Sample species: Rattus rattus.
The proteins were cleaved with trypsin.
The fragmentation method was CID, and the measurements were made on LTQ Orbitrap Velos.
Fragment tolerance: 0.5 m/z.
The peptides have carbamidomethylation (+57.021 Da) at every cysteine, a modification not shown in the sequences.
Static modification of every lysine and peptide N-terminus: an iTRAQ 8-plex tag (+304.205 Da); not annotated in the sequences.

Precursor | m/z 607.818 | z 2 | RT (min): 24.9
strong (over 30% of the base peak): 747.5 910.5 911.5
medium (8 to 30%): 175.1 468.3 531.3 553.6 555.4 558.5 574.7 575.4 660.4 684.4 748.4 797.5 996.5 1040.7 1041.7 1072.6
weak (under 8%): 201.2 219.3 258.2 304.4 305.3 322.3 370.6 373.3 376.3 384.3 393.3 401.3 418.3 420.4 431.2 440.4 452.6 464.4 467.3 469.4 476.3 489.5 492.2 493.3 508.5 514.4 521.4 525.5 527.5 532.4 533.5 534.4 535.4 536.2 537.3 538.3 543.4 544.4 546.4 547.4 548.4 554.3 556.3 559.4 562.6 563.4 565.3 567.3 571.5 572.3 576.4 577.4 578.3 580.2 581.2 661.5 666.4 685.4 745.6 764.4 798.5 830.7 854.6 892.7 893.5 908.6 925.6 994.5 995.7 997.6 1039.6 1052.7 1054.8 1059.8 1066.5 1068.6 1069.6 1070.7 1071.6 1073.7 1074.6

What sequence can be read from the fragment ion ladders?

Taking the precursor at m/z 607.818 with its charge of 2+, we get a neutral mass of 1213.621 Da.

y series, read from the C-terminus, starting from water plus a proton (19.018):
y1 175.1: +156.1 = R
y3 418.3: +243.2 = possibly D + Q, or E + N, or G + W, or R + S (order not shown)
y4 531.3: +113.0 = L/I
y5 660.4: +129.1 = E
y6 747.5: +87.1 = S
Between the last y ion and the whole peptide (MH+): 467.1 = Y with the terminal +304.21

b-ion series, N-terminus onward, starting at 1.007 (a proton):
b1 468.3: +467.3 = Y with the terminal +304.21
b2 555.4: +87.1 = S
b3 684.4: +129.0 = E
b4 797.5: +113.1 = L/I
b5 925.6: +128.1 = Q
b6 1040.7: +115.1 = D
Between the last b ion and the whole peptide (MH+ - H2O): 155.9 = R

For the matched peptide, YSEIQDR, the calculated mass is 1213.625 Da. Caveat: nothing in these steps tells L from I.

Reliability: very high, 99%
Peak labels:
175.1,y1
418.3,y3
440.4,a1
468.3,b1
469.4,b1 isotope
527.5,a2
531.3,y4
532.4,y4 isotope
537.3,b2-H2O
555.4,b2
556.3,b2 isotope
660.4,y5
661.5,y5 isotope
666.4,b3-H2O
684.4,b3
685.4,b3 isotope
747.5,y6
748.4,y6 isotope
797.5,b4
798.5,b4 isotope
908.6,b5-NH3
925.6,b5
1040.7,b6
1041.7,b6 isotope